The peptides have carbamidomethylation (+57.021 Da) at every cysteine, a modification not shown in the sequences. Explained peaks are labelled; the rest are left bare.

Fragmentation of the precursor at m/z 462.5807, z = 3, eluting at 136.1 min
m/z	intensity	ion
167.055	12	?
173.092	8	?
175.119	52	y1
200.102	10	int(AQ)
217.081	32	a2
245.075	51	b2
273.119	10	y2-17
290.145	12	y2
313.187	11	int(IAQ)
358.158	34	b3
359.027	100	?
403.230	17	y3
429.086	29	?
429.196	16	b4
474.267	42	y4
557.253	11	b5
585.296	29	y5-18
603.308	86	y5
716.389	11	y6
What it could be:
- DEIAQLIEALDR (0.99)
Mods: none | Explained intensity: 74% | Bond coverage: 10 of 11 | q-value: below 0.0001 | Protein match: Aminotransferase, class V (SPO1916, Q5LS54) | Position in protein: 394-405 | Measured neutral mass: 1384.720 Da

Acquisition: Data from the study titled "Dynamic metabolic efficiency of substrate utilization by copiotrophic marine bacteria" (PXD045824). The study's record names Alteromonas macleodii and Ruegeria pomeroyi DSS-3. Conditions of this sample: strain: DSS-3; material: cells; medium: acetate. Digest: trypsin. The data come from Orbitrap Fusion.